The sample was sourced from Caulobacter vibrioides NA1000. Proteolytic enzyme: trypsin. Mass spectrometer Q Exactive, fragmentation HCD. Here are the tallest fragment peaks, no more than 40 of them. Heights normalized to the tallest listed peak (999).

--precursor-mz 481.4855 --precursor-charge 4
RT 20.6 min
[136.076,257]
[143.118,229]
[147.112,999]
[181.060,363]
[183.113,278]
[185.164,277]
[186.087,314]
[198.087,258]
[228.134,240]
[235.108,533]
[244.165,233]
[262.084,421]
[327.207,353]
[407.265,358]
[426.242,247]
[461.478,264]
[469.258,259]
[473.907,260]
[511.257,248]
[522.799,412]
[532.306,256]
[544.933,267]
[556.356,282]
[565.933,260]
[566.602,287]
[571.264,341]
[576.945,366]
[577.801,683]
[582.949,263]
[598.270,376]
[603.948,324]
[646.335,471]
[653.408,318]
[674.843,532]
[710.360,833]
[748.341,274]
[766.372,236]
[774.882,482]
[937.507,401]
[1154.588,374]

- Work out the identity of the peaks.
  147.112 → y1
186.087 → internal GGA
228.134 → b2
262.084 → internal NM(+15.99)
407.265 → y3
473.907 → y14+++
565.933 → y16+++
577.801 → y11++
603.948 → y17+++
646.335 → y12++
674.843 → y13++
710.360 → y14++
766.372 → y15-NH3++
774.882 → y15++
1154.588 → y11

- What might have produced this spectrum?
  1) INM(+15.99)EAGHGGASGRFDFLK 0.99

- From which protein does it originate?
  Protease II PtrB (ptrB, A0A0H3C724), residues 693 to 710.